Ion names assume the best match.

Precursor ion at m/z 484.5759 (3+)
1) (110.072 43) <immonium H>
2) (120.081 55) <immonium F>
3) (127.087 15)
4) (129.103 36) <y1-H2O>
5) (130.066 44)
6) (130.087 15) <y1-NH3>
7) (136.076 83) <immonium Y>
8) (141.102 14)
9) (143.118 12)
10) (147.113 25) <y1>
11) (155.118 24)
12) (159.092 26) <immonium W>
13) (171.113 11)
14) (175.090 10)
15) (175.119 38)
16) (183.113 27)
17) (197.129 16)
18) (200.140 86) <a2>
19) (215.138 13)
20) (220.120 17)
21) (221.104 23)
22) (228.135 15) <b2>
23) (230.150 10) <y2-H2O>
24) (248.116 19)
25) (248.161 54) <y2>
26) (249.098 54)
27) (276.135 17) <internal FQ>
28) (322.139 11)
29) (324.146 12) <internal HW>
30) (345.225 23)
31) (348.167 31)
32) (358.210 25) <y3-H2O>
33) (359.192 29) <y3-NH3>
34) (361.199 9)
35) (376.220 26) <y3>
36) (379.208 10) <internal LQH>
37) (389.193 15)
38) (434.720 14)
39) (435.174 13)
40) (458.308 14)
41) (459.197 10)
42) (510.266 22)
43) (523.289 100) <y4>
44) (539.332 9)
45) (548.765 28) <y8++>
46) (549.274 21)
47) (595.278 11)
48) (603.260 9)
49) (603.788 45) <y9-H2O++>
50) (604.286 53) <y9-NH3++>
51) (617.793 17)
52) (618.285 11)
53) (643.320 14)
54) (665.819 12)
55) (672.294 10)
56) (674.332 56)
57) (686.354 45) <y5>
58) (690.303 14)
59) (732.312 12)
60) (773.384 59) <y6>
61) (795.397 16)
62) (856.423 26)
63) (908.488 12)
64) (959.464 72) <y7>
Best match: NLQHWSYFQTK
Certainty: 0.99
Calculated monoisotopic mass: 1450.6993 Da
Matched intensity: 56%
Bond coverage: 9 of 10
Protein's organism: Homo sapiens
Measured neutral mass: 1450.706 Da

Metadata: Organism: Homo sapiens. Spectra were acquired by HCD fragmentation.